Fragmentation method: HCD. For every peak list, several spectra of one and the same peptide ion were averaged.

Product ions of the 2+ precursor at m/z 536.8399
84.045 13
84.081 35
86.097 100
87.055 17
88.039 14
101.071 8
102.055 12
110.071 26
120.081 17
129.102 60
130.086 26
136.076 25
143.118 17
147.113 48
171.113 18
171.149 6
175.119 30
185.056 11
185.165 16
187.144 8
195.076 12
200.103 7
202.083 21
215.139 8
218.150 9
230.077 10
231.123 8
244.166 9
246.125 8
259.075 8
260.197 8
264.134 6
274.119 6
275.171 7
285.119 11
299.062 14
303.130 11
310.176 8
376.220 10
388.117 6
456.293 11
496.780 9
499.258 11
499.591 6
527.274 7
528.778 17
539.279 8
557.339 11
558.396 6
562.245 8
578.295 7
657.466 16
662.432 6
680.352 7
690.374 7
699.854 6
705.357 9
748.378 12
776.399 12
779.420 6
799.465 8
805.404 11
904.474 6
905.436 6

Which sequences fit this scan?
SNTIVLKVAK
Posterior probability: 0.99

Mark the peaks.
  86.097 L/I immonium
  129.102 y(1)-H2O
  147.113 y(1)
  84.081 K-NH3 immonium
  130.086 y(1)-NH3
  202.083 b(2)
  87.055 N immonium
  657.466 y(6)
  285.119 b(3)-H2O
  303.130 b(3)
  185.056 b(2)-NH3
  218.150 y(2)
  558.396 y(5)